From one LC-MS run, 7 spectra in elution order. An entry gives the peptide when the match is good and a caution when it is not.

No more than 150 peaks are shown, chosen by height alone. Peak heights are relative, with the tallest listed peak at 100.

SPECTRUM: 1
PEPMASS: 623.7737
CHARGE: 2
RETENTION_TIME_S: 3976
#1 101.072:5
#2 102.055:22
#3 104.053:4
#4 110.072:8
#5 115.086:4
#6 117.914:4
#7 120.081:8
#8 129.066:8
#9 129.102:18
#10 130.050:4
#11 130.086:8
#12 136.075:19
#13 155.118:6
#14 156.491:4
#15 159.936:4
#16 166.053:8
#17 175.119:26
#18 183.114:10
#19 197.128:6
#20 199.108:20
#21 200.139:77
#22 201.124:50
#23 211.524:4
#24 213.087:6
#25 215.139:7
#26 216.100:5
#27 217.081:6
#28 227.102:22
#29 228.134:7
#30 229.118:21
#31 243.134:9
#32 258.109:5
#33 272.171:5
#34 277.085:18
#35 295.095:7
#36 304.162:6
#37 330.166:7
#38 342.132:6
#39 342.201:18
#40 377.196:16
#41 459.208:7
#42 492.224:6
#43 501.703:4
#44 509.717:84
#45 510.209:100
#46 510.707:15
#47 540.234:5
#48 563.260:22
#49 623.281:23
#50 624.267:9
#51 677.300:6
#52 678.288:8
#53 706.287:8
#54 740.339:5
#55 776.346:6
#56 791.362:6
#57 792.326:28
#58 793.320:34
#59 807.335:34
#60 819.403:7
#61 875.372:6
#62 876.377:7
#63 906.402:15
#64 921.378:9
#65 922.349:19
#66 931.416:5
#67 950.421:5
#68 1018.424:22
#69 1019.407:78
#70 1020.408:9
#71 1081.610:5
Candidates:
1. NIPEDN(deam)ADMAR 0.65
2. N(deam)IPEDNADMAR 0.35
Labelled peaks for the first candidate:
ion	m/z
imm E	102.055
imm M	104.053
y1	175.119
a2	200.139
b2	228.134
PED internal	342.132
y3	377.196
y4	492.224
y9^2	510.209
y9^2 isotope	510.707
y5	563.260
y6	678.288
y7	793.320
y8	922.349
y9	1019.407
y9 isotope	1020.408

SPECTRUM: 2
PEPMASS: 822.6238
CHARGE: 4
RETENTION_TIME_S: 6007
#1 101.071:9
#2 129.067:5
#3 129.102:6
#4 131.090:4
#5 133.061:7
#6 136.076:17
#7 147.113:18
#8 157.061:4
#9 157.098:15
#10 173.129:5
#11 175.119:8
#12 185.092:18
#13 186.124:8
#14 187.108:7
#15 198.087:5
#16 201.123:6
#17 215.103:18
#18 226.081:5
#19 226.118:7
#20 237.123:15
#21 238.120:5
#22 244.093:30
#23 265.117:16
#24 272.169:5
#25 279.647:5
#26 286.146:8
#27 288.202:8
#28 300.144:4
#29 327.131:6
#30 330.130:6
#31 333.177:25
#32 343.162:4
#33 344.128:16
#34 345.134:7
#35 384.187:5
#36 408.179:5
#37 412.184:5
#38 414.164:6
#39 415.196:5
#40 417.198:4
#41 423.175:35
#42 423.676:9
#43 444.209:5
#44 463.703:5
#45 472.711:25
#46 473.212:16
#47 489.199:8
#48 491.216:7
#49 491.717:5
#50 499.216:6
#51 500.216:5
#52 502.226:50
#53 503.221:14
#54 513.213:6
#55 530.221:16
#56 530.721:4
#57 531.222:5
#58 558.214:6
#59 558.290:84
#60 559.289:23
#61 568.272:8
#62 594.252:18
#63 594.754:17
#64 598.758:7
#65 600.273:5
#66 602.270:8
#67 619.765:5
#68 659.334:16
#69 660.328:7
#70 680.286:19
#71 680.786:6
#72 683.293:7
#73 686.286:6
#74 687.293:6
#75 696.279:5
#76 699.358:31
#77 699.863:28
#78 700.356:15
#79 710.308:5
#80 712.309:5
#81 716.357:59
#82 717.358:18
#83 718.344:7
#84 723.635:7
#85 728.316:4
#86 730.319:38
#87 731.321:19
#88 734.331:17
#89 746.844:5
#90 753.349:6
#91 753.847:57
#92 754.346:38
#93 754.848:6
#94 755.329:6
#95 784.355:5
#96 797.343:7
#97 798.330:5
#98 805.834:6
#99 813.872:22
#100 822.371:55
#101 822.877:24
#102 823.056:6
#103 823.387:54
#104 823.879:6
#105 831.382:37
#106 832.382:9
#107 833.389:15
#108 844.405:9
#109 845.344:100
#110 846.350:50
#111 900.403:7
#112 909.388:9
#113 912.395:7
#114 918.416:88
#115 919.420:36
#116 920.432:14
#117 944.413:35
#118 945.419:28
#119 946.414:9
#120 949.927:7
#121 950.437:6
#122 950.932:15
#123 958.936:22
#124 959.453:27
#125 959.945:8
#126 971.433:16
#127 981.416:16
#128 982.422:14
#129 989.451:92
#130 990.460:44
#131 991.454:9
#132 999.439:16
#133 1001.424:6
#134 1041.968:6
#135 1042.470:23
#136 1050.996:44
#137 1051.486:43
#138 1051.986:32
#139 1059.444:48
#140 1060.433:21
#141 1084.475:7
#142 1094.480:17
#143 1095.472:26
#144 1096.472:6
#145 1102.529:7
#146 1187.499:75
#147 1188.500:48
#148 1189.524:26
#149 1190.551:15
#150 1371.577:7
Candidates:
1. REESPMDVDQPSPSAQDTQSIASDGTPQGEK 0.99
Elemental formula: C132H211N39O57S
Stretches of unproven order: R1-E2, P11-S12, P13-S20, P27-Q28, G29-E30
Labelled peaks:
ion	m/z
imm Q	101.071
y1-H2O	129.102
y1	147.113
SP-CO internal	157.098
SI-CO internal	173.129
SP internal	185.092
DV-CO internal	187.108
SI internal	201.123
DV internal	215.103
QP internal	226.118
DQ internal	244.093
y5^2	279.647
b2	286.146
b5^2	300.144
DVD internal	330.130
y3	333.177
VDQ internal	343.162
PMD internal	344.128
PMD internal isotope	345.134
PSAQ internal	384.187
PQGE internal	412.184
b3	415.196
b7^2	423.175
b7^2 isotope	423.676
y4-NH3	444.209
b8-H2O^2	463.703
b8^2	472.711
b8^2 isotope	473.212
PSAQD internal	499.216
b4	502.226
b9^2	530.221
b9^2 isotope	530.721
b9^2 2nd isotope	531.222
y5	558.290
y5 isotope	559.289
PSPSAQ internal	568.272
b10^2	594.252
b10^2 isotope	594.754
y6	659.334
b6-H2O	712.309
y7	716.357
y7 isotope	717.358
b6	730.319
b6 isotope	731.321
y8	831.382
y8 isotope	832.382
b7	845.344
b7 isotope	846.350
y9-H2O	900.403
y9	918.416
y9 isotope	919.420
b8	944.413
b8 isotope	945.419
b8 2nd isotope	946.414
y19-H2O^2	949.927
y19-H2O^2 isotope	950.437
y19^2	958.936
y10-H2O	971.433
y10	989.451
y10 isotope	990.460
y21-NH3^2	1042.470
y21^2	1050.996
b9	1059.444
b20-H2O^2	1084.475
y11	1102.529
b10	1187.499
b10 isotope	1188.500
b12	1371.577

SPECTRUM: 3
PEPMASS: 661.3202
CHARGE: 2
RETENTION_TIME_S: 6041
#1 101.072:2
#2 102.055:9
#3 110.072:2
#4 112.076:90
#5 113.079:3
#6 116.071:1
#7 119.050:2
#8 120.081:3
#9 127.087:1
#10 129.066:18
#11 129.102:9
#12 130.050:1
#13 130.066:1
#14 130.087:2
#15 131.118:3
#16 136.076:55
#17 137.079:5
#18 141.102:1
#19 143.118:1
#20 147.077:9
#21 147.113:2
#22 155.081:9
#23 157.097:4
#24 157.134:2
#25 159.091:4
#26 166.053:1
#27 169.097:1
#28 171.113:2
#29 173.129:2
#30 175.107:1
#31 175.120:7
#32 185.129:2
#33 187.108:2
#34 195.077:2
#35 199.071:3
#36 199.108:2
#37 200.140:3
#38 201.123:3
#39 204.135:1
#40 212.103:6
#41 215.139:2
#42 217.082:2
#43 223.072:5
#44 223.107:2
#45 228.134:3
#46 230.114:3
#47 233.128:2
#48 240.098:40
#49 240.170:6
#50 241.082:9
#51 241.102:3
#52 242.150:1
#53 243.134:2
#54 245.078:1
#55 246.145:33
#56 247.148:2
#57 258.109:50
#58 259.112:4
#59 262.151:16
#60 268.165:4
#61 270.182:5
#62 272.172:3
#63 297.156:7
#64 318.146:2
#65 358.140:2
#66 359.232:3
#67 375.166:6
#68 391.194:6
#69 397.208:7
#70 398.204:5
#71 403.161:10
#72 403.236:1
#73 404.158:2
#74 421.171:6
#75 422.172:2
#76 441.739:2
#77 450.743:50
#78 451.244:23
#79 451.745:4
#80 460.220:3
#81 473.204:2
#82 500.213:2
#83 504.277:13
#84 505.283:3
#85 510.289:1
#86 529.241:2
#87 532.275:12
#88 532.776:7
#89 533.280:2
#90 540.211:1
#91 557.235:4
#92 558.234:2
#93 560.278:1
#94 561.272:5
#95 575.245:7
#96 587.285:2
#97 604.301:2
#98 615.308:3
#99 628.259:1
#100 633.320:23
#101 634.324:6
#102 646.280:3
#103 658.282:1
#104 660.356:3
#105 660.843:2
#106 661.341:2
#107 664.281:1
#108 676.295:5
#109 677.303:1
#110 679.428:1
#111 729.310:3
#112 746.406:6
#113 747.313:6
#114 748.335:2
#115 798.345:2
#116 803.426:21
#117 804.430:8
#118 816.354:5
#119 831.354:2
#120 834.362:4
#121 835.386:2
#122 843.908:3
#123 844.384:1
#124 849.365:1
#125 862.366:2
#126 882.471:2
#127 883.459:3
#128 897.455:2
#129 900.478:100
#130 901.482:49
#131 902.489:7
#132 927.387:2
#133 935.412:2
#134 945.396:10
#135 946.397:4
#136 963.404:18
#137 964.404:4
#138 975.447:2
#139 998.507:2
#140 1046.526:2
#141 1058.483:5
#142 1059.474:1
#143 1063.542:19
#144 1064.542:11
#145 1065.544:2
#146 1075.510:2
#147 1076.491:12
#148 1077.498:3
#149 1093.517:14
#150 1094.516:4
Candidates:
1. EQYPGIEIESR with an M+1 precursor 0.90
Elemental formula: C57H89N15O21
Stretches of unproven order: E1-Q2
Labelled peaks:
ion	m/z
imm Q	101.072
a1	102.055
PG-CO internal	127.087
imm Y	136.076
imm Y isotope	137.079
GI-CO internal	143.118
PG internal	155.081
GI internal	171.113
y1	175.120
ES-H2O internal	199.071
IE-CO internal	215.139
ES internal	217.082
a2	230.114
b2-H2O	240.098
b2-NH3	241.082
b2-H2O isotope	241.102
IE internal	243.134
b2	258.109
b2 isotope	259.112
y2	262.151
PGI internal	268.165
YPG internal	318.146
y3	391.194
PGIE internal	397.208
b3-H2O	403.161
b3	421.171
b3 isotope	422.172
y8-H2O^2	441.739
y8^2	450.743
y8^2 isotope	451.244
y8^2 2nd isotope	451.745
b4-H2O	500.213
y4	504.277
y4 isotope	505.283
PGIEI internal	510.289
y9^2	532.275
y9^2 isotope	532.776
y9^2 2nd isotope	533.280
b5-H2O	557.235
b5-H2O isotope	558.234
b5	575.245
y5-H2O	615.308
y5	633.320
y5 isotope	634.324
y6	746.406
y7	803.426
y7 isotope	804.430
y8-H2O	882.471
y8-NH3	883.459
y8	900.478
y8 isotope	901.482
y8 2nd isotope	902.489
y9	1063.542
y9 isotope	1064.542
y9 2nd isotope	1065.544

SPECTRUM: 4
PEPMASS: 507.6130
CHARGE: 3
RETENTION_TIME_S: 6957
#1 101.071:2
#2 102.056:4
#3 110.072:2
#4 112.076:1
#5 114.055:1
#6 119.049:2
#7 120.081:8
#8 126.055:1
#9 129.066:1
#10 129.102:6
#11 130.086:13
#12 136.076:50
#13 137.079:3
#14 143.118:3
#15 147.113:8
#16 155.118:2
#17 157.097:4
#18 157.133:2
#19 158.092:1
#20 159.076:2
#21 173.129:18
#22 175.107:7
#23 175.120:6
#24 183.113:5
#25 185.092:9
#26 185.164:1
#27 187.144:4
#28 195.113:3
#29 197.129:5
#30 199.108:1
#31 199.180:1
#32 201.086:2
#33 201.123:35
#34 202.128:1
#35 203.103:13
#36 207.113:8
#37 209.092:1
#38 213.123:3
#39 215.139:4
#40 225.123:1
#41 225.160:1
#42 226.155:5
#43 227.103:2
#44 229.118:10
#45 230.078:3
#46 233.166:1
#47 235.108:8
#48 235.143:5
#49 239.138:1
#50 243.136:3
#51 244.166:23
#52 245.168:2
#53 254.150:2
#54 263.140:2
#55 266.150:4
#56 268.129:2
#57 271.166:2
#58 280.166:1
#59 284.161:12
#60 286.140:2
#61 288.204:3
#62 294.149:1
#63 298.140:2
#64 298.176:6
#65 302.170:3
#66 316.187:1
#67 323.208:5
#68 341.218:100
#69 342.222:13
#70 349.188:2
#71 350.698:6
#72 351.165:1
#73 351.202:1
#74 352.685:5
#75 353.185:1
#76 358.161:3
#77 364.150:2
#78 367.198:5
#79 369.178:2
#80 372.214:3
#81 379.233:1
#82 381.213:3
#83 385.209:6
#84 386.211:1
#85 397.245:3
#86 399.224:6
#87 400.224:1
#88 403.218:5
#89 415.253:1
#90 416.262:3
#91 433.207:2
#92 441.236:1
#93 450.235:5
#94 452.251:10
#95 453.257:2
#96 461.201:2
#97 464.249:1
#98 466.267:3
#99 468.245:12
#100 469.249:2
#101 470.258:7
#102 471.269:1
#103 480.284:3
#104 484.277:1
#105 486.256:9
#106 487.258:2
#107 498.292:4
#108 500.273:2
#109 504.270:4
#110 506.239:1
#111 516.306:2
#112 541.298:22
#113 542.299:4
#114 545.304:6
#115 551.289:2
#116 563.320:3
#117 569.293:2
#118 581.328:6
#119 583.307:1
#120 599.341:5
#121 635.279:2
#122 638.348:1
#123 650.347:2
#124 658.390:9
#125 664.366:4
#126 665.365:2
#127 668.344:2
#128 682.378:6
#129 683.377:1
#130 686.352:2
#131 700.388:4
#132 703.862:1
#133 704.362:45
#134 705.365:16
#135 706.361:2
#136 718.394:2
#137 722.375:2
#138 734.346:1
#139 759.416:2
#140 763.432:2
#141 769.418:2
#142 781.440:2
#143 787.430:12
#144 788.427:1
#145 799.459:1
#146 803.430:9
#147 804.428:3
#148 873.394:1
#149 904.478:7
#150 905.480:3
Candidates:
1. TTVTTITVYAEPPK 0.99
Elemental formula: C69H113N15O23
Stretches of unproven order: none
Labelled peaks:
ion	m/z
imm E	102.056
y1-H2O	129.102
y1-NH3	130.086
imm Y	136.076
imm Y isotope	137.079
y1	147.113
TV-CO internal	173.129
a2	175.107
TV-H2O internal	183.113
b2-H2O	185.092
TI-CO internal	187.144
PP internal	195.113
TI-H2O internal	197.129
EP-CO internal	199.108
AE internal	201.086
TV internal	201.123
TV internal isotope	202.128
b2	203.103
YA-CO internal	207.113
EP-H2O internal	209.092
TI internal	215.139
y2-H2O	226.155
EP internal	227.103
YA internal	235.108
VY-CO internal	235.143
y2	244.166
y2 isotope	245.168
VY internal	263.140
b3-H2O	284.161
AEP internal	298.140
TTI-H2O internal	298.176
b3	302.170
TTI internal	316.187
y3-H2O	323.208
y3	341.218
y3 isotope	342.222
y6^2	352.685
y6^2 isotope	353.185
YAE internal	364.150
b4-H2O	385.209
b4-H2O isotope	386.211
b4	403.218
VTTI internal	415.253
y4-H2O	452.251
y4-H2O isotope	453.257
YAEP internal	461.201
y4	470.258
b5-H2O	486.256
b5-H2O isotope	487.258
b5	504.270
y5	541.298
y5 isotope	542.299
b6-H2O	599.341
y6-H2O	686.352
b7-H2O	700.388
y6	704.362
y6 isotope	705.365
y6 2nd isotope	706.361
b7	718.394
b8-H2O	799.459
y7	803.430
y7 isotope	804.428
y8	904.478
y8 isotope	905.480

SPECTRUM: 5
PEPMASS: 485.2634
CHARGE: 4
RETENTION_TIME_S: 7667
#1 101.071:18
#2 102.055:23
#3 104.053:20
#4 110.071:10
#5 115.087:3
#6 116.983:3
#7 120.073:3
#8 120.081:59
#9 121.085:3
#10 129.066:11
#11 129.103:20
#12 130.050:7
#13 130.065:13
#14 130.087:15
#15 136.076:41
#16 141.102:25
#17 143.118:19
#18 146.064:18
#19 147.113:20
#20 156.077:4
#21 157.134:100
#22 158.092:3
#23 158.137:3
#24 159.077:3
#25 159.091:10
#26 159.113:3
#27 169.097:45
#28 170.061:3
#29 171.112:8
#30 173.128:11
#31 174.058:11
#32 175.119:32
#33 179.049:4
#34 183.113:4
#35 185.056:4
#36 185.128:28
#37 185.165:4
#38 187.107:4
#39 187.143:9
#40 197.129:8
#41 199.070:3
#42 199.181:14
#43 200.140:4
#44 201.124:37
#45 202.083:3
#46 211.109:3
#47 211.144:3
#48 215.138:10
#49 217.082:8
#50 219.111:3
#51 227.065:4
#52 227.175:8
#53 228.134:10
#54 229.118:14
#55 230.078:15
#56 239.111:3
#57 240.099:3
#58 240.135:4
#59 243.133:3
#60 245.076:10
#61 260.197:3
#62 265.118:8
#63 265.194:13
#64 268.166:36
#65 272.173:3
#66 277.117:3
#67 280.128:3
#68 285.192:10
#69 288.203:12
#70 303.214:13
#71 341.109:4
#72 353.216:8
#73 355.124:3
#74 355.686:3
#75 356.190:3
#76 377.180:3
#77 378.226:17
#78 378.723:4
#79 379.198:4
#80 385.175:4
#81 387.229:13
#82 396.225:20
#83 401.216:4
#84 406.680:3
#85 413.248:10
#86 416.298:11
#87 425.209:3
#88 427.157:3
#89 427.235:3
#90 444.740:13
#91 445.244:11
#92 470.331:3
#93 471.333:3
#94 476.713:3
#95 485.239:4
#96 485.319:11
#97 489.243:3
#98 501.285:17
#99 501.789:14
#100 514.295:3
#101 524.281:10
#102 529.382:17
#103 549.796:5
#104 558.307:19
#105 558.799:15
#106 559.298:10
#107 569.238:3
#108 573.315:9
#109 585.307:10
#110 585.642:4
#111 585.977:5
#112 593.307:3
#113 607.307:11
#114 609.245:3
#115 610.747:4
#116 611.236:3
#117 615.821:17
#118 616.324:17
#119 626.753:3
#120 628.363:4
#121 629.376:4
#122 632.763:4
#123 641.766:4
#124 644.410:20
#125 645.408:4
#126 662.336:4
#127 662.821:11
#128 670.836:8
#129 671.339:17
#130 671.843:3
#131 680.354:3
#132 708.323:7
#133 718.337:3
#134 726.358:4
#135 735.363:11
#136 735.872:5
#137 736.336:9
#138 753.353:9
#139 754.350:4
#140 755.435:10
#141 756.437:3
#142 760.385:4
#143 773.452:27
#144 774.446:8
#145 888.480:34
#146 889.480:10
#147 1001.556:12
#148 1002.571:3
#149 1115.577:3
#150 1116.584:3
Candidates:
1. ALPAVQQNN(deam)LDEDLIRK 0.60
2. ALPAVQQN(deam)NLDEDLIRK 0.35
Labelled peaks for the first candidate:
ion	m/z
imm Q	101.071
imm E	102.055
y1-H2O	129.103
y1-NH3	130.087
y1	147.113
a2	157.134
a2 isotope	158.137
b2	185.128
y3-NH3^2	200.140
y4^2	265.194
PAV internal	268.166
y2	303.214
b4	353.216
VQQ internal	356.190
y6-H2O^2	378.226
y6-H2O^2 isotope	378.723
y6^2	387.229
PAVQ internal	396.225
y3	416.298
y7^2	444.740
y7^2 isotope	445.244
y8^2	501.285
y8^2 isotope	501.789
PAVQQ internal	524.281
y4	529.382
y9-H2O^2	549.796
y9^2	558.799
y9^2 isotope	559.298
y15^3	585.307
y15^3 isotope	585.642
y15^3 2nd isotope	585.977
y10-NH3^2	607.307
y10^2	615.821
y10^2 isotope	616.324
y5	644.410
y5 isotope	645.408
y11-NH3^2	671.339
y11-NH3^2 isotope	671.843
y12-NH3^2	735.363
y12-NH3^2 isotope	735.872
y6-H2O	755.435
y6-H2O isotope	756.437
y6	773.452
y7	888.480
y7 isotope	889.480
y8	1001.556

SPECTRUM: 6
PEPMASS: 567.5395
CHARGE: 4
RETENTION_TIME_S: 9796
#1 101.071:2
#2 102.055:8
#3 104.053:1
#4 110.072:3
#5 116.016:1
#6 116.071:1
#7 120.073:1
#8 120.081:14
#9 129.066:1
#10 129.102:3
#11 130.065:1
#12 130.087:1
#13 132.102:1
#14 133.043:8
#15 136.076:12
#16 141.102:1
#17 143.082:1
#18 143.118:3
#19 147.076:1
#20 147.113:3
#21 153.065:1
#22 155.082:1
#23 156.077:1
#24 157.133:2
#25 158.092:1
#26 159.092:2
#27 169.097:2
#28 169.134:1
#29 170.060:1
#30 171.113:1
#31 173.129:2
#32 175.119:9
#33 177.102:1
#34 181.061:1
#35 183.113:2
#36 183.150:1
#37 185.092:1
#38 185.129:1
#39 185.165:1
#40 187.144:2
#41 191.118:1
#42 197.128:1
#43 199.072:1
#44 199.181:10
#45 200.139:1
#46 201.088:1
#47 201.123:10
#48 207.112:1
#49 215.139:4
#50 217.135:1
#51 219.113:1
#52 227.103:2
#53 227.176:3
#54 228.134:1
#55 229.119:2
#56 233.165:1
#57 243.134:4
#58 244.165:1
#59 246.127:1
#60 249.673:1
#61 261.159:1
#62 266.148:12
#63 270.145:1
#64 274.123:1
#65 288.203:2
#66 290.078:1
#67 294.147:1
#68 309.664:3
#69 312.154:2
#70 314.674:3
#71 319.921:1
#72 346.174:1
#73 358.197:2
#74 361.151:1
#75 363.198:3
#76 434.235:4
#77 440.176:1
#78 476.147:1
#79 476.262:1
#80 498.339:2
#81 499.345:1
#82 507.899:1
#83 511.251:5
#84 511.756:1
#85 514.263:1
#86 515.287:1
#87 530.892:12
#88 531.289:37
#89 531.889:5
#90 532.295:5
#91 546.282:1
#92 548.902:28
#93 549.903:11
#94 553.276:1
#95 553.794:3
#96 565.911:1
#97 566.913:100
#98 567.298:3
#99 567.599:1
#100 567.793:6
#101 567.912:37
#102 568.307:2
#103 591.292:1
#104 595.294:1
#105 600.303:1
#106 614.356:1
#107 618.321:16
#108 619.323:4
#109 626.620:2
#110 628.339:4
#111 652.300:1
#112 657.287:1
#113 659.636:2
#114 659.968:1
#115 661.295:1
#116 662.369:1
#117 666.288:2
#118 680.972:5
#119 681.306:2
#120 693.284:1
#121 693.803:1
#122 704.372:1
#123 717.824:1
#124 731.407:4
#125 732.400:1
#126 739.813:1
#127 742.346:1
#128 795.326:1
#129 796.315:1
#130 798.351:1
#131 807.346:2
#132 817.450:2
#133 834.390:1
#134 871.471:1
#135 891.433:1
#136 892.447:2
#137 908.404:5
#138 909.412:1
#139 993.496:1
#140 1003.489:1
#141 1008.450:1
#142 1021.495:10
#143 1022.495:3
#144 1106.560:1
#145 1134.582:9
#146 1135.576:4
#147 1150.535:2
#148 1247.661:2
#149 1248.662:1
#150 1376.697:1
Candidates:
1. IIGVHQEDELLEC(cam)LSPATSR 0.99
Elemental formula: C96H159N27O34S
Stretches of unproven order: G3-D8
Labelled peaks:
ion	m/z
imm Q	101.071
imm E	102.055
imm H	110.072
imm C(cam)	133.043
PA-CO internal	141.102
IG-CO internal	143.118
y1-NH3	158.092
PA internal	169.097
IG internal	171.113
LS-CO internal	173.129
y1	175.119
LS-H2O internal	183.113
SP internal	185.092
a2	199.181
LS internal	201.123
EL-CO internal	215.139
b2	227.176
EL internal	243.134
C(cam)L-CO internal	246.127
y5^2	266.148
PAT internal	270.145
C(cam)L internal	274.123
EC(cam) internal	290.078
y6^2	309.664
y3-NH3	346.174
C(cam)LS internal	361.151
y3	363.198
y4	434.235
b9^2	511.251
b9^2 isotope	511.756
y5-NH3	514.263
y5	531.289
y5 isotope	532.295
y6	618.321
y6 isotope	619.323
y7	731.407
y8	891.433
b8	892.447
a9	993.496
b18^2	1003.489
b9	1021.495
b9 isotope	1022.495
b10	1134.582
b10 isotope	1135.576
b11	1247.661
b11 isotope	1248.662
b12	1376.697

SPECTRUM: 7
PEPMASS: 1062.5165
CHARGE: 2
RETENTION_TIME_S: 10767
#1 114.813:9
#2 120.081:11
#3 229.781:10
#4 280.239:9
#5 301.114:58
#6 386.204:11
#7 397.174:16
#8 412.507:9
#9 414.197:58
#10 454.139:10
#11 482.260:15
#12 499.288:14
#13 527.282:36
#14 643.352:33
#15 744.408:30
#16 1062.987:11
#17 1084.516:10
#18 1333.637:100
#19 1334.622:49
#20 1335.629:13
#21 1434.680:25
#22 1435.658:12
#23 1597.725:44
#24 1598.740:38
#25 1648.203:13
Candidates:
1. N(deam)GQLIYTPFTEDTPSVGQR 0.70
2. NGQ(deam)LIYTPFTEDTPSVGQR 0.15
Labelled peaks for the first candidate:
ion	m/z
imm F	120.081
b3	301.114
a4	386.204
b4-NH3	397.174
b4	414.197
a5	499.288
b5	527.282
y6	643.352
y12	1333.637
y13	1434.680

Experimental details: The sample derives from Homo sapiens. Recorded for this sample: material: colorectal tissue, microdissected cells (FFPE); clinical group: cancer. The digest was prepared with trypsin. Note that fragmentation was by HCD.